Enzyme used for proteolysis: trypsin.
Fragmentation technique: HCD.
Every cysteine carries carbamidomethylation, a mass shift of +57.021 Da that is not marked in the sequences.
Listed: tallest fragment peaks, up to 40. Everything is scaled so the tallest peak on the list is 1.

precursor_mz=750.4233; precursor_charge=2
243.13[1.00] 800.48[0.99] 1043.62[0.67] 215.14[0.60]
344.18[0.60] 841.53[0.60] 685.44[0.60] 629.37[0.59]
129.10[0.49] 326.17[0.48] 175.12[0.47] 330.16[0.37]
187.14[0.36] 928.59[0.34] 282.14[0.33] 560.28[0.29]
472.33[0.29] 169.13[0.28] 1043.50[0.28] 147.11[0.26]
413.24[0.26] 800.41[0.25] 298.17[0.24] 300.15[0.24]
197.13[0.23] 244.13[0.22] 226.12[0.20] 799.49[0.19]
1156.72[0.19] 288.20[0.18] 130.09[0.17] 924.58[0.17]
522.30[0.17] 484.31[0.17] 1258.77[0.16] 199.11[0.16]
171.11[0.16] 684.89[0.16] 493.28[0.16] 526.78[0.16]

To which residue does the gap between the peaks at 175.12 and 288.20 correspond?
gap=113.08; residue=leucine or isoleucine (L/I); residue mass=113.08

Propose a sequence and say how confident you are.
  LETLDKN(+0.98)NVLAIR	95%

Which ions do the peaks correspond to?
m/z 243.13: b2+
m/z 215.14: a2+
m/z 344.18: b3+
m/z 685.44: y6+
m/z 629.37: y11++
m/z 326.17: b3-H2O+
m/z 175.12: y1+
m/z 330.16: TLD internal
m/z 472.33: y4+
m/z 288.20: y2+
m/z 522.30: y9++
m/z 684.89: y12-H2O++

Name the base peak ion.
Ion: b2+. m/z: 243.13. Corresponds to the first 2 residues (LE), charge 1+.